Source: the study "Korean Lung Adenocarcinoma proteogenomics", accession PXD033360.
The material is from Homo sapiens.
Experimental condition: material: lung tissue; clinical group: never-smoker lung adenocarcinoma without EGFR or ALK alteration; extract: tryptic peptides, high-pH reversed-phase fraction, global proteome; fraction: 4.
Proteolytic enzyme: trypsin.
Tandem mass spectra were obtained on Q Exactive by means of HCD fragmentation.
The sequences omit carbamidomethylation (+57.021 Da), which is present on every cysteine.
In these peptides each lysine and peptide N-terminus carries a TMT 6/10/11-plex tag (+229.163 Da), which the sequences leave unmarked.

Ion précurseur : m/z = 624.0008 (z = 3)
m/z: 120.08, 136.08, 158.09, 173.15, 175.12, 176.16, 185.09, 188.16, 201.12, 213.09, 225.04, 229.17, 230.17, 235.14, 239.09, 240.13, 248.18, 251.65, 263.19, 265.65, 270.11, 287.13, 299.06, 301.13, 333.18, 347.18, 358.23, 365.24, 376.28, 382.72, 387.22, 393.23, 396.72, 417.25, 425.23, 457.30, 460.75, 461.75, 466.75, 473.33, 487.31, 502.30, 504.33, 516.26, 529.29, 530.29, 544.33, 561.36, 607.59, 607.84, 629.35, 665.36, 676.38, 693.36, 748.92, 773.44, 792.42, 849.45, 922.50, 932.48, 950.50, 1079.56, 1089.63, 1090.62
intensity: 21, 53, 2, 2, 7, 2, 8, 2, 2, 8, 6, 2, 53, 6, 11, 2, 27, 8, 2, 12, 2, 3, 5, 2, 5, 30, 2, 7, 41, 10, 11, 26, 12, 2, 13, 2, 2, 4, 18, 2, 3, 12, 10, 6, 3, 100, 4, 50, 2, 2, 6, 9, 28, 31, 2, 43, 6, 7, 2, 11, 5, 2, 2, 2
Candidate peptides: {"YHYVGTFPDGQK": 0.99}
Elemental formula: C82[13C]8H130N18[15N]2O23
Monoisotopic mass: 1868.9827 Da
Mass error: -1.1 ppm
Bonds covered: 11 of 11
Protein's organism: Homo sapiens
Neutral mass: 1868.981 Da
Order not fixed by the main ion series: none
Ion assignments:
120.08 Imm-F
136.08 Imm-Y
185.09 int(PD-28)
213.09 int(PD)
230.17 tag ion
265.65 b2^2
270.11 int(PDG)
301.13 int(HY)
347.18 b3^2
365.24 a1
376.28 y1
387.22 y5^2
393.23 b1
396.72 b4^2
425.23 b5^2
460.75 y6^2
466.75 b6-18^2
487.31 y2-17
502.30 a2
504.33 y2
530.29 b2
544.33 y3-17
561.36 y3
665.36 a3
676.38 y4
693.36 b3
773.44 y5
792.42 b4
849.45 b5
922.50 a6
932.48 b6-18
950.50 b6
1079.56 b7-18